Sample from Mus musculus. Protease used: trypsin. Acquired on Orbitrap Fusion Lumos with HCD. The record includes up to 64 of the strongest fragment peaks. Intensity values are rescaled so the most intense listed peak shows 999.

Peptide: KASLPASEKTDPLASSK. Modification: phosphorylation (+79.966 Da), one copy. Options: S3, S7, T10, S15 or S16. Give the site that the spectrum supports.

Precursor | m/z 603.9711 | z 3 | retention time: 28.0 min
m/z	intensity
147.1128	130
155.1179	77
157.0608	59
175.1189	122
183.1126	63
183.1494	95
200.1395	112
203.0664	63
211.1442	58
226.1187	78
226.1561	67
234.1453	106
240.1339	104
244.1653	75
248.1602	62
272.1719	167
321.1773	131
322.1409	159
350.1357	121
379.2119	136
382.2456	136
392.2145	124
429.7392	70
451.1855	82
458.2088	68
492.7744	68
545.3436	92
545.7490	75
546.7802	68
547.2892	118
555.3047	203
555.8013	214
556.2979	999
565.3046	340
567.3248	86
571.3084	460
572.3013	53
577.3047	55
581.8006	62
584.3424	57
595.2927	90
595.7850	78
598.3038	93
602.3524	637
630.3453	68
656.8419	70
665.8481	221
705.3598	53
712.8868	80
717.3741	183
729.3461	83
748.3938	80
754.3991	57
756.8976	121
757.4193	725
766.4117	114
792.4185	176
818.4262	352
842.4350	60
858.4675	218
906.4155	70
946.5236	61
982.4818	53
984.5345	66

It is S3, and not S7, that fits y11^2+ at 581.8006 and y13^2+ at 665.8481. Placement on S3 fits y11^2+ at 581.8006, y13^2+ at 665.8481 and y8 at 818.4262; placement on T10 does not. The site that agrees with y6 at 602.3524, y13^2+ at 665.8481 and y8 at 818.4262 is S3 and not S15. Modification site S3, peptide KAS[Phospho]LPASEKTDPLASSK.

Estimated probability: 98%
Fragment assignments: {"147.1128": "y1", "234.1453": "y2", "321.1773": "y3", "392.2145": "y4", "602.3524": "y6", "717.3741": "y7", "818.4262": "y8", "946.5236": "y9", "581.8006": "y11^2+", "665.8481": "y13^2+", "200.1395": "b2", "584.3424": "y6-H2O", "656.8419": "y13-H2O^2+", "756.8976": "y15-H3PO4^2+", "792.4185": "y16-H3PO4^2+", "183.1126": "b2-NH3", "382.2456": "b4-H3PO4", "766.4117": "b8-H3PO4", "571.3084": "precursor-H3PO4^3+", "183.1494": "internal LP-CO", "211.1442": "internal LP"}